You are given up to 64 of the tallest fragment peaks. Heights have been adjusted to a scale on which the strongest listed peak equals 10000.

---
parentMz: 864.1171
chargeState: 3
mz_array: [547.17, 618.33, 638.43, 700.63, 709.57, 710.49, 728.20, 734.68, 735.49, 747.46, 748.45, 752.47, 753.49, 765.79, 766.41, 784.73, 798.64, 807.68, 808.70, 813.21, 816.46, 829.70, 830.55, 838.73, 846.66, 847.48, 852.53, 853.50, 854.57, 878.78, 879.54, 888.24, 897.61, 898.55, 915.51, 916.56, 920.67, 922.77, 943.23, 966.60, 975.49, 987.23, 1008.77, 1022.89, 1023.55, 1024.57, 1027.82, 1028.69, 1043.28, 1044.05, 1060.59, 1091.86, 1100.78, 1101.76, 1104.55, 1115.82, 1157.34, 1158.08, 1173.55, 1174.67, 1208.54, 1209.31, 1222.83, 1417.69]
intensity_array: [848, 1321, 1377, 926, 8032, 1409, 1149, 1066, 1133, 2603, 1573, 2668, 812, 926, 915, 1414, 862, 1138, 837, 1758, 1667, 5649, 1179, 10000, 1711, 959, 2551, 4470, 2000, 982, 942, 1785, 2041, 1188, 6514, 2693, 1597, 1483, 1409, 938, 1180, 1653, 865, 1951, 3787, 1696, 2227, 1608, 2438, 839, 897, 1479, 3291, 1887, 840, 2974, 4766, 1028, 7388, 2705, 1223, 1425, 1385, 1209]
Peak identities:
638.43 y5
752.47 y6
853.50 y7
966.60 y8
1023.55 y9
838.73 y16++
888.24 y17++
1008.77 y19++
816.46 b8
915.51 b9
728.20 b15++
784.73 b16++
813.21 b17++
1027.82 b21++
1091.86 b22++
1173.55 b23++
829.70 y16-H2O++
897.61 b9-H2O
753.49 y6 isotope
854.57 y7 isotope
898.55 b9-H2O isotope
916.56 b9 isotope
1024.57 y9 isotope
Ranking: {"ELGAFGLQVPVDNGGLGLTNTQYAR": "90%"}
Elemental formula: C114H180N32O37
Precursor error: +4.1 ppm
Matched intensity: 48%
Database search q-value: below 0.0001
Neutral mass: 2589.329 Da
Order not fixed by the main ion series: E1-G6, L7-Q8, P10-G15, A24-R25

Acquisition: Taxonomy: Magallana gigas. The sample: material: gill mitochondria; extract: phosphoprotein-enriched mitochondrial proteins. Digest: trypsin. Fragment tolerance: 0.5 m/z.